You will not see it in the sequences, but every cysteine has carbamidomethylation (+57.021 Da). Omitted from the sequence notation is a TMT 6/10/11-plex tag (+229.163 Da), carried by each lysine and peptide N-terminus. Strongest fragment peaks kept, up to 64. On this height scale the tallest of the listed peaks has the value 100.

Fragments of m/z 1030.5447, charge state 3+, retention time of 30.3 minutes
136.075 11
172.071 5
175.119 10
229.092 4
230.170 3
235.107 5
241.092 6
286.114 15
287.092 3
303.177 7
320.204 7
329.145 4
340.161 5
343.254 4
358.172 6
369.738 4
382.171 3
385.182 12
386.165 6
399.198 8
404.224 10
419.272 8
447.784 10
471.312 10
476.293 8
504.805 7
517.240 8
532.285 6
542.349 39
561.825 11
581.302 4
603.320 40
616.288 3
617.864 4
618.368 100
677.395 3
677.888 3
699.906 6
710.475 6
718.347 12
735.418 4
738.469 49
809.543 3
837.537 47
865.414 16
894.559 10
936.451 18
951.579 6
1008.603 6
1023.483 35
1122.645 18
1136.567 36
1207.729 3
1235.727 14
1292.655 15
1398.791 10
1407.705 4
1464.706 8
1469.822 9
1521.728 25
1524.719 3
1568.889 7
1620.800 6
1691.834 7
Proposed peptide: LGAAPVVGGGNLYAVGGDGVLSAFDAQTGAR (prob. 0.99)
Mods: only the fixed ones
Calculated monoisotopic mass: 3088.6145 Da
Backbone bonds with an ion: 25 of 30
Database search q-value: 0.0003
Protein: Pyrrolo-quinoline quinone (D0Y83_08140, A0A5P6NB30)
Peak annotations: {"y1": 175.119, "y3": 303.177, "y4": 404.224, "y5": 532.285, "y6": 603.320, "y7": 718.347, "y8": 865.414, "y9": 936.451, "y10": 1023.483, "y11": 1136.567, "y13": 1292.655, "y15": 1464.706, "y16": 1521.728, "y17": 1620.800, "y18": 1691.834, "b1": 343.254, "b3": 471.312, "b4": 542.349, "b6": 738.469, "b7": 837.537, "b8": 894.559, "b9": 951.579, "b10": 1008.603, "b11": 1122.645, "b12": 1235.727, "b13": 1398.791, "b14": 1469.822, "b15": 1568.889, "a6": 710.475, "a7": 809.543, "a12": 1207.729, "int. GN": 172.071, "int. GGN": 229.092, "int. YA": 235.107, "int. GGGN": 286.114, "int. VGGD": 329.145, "int. AQTG": 358.172, "imm. Y": 136.075, "intact tag": 230.170}

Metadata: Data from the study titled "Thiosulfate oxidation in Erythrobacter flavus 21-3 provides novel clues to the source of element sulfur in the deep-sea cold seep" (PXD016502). The specimen is from Qipengyuania flava. Conditions of this sample: strain: 21-3; genome: CP032228; material: cells; genotype: wild type; medium: 2216E marine broth in artificial seawater. The sample was digested using trypsin. The mass spectrometer used was Q Exactive Plus, with HCD as the fragmentation method.